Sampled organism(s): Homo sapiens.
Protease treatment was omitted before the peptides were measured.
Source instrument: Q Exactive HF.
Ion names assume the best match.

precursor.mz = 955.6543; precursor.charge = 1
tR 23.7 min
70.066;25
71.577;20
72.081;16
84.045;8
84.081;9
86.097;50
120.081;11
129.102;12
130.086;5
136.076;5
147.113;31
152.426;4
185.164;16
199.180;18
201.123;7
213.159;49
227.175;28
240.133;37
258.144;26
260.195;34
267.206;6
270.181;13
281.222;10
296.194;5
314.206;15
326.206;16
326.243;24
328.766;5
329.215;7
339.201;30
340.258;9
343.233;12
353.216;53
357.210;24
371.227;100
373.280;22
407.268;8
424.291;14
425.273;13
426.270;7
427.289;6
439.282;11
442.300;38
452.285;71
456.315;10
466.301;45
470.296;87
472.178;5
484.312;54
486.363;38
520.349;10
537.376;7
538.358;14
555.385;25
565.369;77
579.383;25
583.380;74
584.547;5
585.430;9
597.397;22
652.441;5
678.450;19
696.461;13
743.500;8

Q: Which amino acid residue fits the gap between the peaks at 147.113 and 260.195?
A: Measured gap 113.082 versus residue mass 113.084: a match to leucine or isoleucine (L/I).

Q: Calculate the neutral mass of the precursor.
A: Multiplying (m/z − 1.00728) by 1 gives a neutral mass of 954.647 Da.

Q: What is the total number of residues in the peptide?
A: Residues: 9.

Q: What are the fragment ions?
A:
* 147.113 = y1
* 260.195 = y2
* 373.280 = y3
* 486.363 = y4
* 585.430 = y5
* 743.500 = y7
* 213.159 = b2
* 270.181 = b3
* 371.227 = b4
* 470.296 = b5
* 583.380 = b6
* 696.461 = b7
* 129.102 = y1-H2O
* 353.216 = b4-H2O
* 452.285 = b5-H2O
* 565.369 = b6-H2O
* 678.450 = b7-H2O
* 185.164 = a2
* 343.233 = a4
* 442.300 = a5
* 555.385 = a6
* 199.180 = int LI-CO
* 201.123 = int TV
* 227.175 = int LI
* 240.133 = int VGT-H2O
* 258.144 = int VGT
* 296.194 = int TVL-H2O
* 314.206 = int TVL
* 326.243 = int VLI
* 340.258 = int LII
* 357.210 = int VGTV
* 427.289 = int TVLI
* 72.081 = imm V
* 84.081 = imm K-NH3
* 86.097 = imm L/I

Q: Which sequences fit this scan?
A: IVGTVLIIK (almost certain)

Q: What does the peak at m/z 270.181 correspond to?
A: At m/z 270.181: b3, corresponding to the first 3 residues (IVG), charge 1+.

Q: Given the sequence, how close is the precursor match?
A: Computed m/z 955.6550, giving -0.8 ppm error.

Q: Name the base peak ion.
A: Peak at m/z 371.227, assigned b4: the first 4 residues (IVGT), charge 1+.